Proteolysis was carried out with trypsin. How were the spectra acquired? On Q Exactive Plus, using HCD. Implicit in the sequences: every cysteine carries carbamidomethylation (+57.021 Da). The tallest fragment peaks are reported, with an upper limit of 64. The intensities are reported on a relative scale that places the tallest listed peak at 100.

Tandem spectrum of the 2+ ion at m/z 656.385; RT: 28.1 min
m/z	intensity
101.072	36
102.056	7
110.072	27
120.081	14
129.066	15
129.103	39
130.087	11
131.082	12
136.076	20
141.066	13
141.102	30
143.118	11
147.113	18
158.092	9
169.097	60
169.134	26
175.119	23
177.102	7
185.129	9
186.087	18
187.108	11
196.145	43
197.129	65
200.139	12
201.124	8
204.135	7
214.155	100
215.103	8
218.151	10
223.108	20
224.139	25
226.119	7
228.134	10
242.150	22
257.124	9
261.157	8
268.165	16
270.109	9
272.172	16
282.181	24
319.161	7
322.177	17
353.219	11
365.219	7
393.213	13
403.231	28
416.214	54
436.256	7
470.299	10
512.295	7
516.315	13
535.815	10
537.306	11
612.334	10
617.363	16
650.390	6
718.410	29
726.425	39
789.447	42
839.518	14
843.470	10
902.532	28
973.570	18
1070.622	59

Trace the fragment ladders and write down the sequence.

The precursor has m/z 656.385 and charge 2+, which gives a neutral mass of 1310.755 Da.

y series, C-terminal residue first, counted from water plus a proton (19.018):
y1 147.113: +128.095 = K
y2 218.151: +71.038 = A
y4 403.231: +185.080 = a mass that would fit A + N, or G + Q
y5 516.315: +113.084 = L/I
y6 617.363: +101.048 = T
y7 718.410: +101.047 = T
y8 789.447: +71.037 = A
y9 902.532: +113.085 = L/I
y10 973.570: +71.038 = A
y11 1070.622: +97.052 = P
From the last y ion up to MH+: 241.14 = a mass that would fit L/I + Q

Putting the steps together: [241.14 Da]PALATTL[185.080 Da]AK. This is not a full sequence. L stands for leucine or isoleucine, which have the same mass.

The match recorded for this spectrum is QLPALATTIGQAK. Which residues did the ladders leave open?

QL weighs 241.143, for the gap of 241.14.
GQ weighs 185.080, for the gap of 185.080.
The peptide's calculated mass is 1310.756 Da.

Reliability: high
Marked peaks: 101.07 [a1], 129.10 [y1-H2O], 130.09 [y1-NH3], 147.11 [y1], 200.14 [y2-H2O], 201.12 [y2-NH3], 214.16 [a2], 218.15 [y2], 224.14 [b2-H2O], 242.15 [b2], 257.12 [internal GQA], 282.18 [internal LPA], 322.18 [b3-NH3], 353.22 [internal PALA], 393.21 [b4-NH3], 403.23 [y4], 516.32 [y5], 535.82 [y11++], 617.36 [y6], 718.41 [y7], 789.45 [y8], 902.53 [y9], 973.57 [y10], 1070.62 [y11]